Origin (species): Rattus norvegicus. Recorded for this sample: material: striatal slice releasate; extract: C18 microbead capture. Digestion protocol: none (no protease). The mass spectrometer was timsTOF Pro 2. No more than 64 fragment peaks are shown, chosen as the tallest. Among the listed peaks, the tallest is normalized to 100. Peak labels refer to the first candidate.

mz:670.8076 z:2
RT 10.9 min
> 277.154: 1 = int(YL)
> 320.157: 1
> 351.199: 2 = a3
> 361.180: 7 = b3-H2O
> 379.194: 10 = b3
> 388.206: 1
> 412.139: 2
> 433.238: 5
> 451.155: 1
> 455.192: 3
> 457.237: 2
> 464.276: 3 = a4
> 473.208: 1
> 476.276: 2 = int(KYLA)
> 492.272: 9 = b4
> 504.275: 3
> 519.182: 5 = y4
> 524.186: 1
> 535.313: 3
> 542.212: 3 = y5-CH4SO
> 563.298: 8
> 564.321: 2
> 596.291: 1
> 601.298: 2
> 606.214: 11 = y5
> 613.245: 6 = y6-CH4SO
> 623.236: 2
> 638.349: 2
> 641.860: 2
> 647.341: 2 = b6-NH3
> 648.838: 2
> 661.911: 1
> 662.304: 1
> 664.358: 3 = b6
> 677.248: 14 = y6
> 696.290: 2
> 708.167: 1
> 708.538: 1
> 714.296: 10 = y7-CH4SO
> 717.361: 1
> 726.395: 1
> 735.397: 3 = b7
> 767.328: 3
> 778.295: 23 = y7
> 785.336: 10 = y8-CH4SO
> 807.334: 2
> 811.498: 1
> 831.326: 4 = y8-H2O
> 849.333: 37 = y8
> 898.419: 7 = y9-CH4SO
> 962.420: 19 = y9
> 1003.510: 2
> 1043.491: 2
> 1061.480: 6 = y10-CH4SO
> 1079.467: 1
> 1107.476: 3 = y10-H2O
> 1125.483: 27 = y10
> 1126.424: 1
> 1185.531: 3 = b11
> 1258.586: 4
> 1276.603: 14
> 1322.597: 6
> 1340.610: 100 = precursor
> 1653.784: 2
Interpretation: SKYLATASTM(ox)DH - 0.99
Mods: oxidation on M10; Formula: C56H89N15O21S; Calculated monoisotopic mass: 1339.6078 Da; Precursor error: -5.3 ppm; Share of listed intensity explained: 79%; Bonds covered: 8 of 11; Taxon: Rattus norvegicus; Precursor neutral mass: 1339.601 Da